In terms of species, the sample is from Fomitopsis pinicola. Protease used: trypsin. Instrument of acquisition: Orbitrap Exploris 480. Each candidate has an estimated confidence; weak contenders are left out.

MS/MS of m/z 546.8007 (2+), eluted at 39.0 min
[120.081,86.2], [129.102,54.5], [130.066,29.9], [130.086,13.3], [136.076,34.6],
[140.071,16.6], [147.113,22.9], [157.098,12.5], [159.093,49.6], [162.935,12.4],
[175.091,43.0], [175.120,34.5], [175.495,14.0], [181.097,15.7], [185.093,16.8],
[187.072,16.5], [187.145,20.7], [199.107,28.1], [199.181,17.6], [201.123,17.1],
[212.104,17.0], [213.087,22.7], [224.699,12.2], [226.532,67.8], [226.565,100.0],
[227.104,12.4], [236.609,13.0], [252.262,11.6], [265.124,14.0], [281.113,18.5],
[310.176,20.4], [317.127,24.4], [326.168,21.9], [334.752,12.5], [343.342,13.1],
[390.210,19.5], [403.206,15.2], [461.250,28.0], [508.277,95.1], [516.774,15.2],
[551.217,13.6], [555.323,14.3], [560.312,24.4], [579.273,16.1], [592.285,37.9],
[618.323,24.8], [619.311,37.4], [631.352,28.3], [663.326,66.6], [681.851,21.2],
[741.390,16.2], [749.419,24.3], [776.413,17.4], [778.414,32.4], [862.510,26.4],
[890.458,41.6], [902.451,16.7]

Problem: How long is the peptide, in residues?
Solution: Residues: 9.

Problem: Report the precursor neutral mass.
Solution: 1091.587 Da, calculated as (m/z − 1.00728) × 2.

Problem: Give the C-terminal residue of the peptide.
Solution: Lysine (K).

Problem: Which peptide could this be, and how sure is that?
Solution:
- ETLLQPTYK (99%)

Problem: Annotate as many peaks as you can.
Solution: 129.102 y1-18, 130.086 y1-17, 136.076 Imm-Y, 147.113 y1, 213.087 b2-18, 310.176 y2, 326.168 b3-18, 508.277 y4, 618.323 y5-18, 619.311 y5-17, 749.419 y6, 862.510 y7
Probably co-isolated: MANLAC(cam)IGSR [z=2] - 175.120 y1, 317.127 b3, 592.285 y5, 663.326 y6, 776.413 y7, 890.458 y8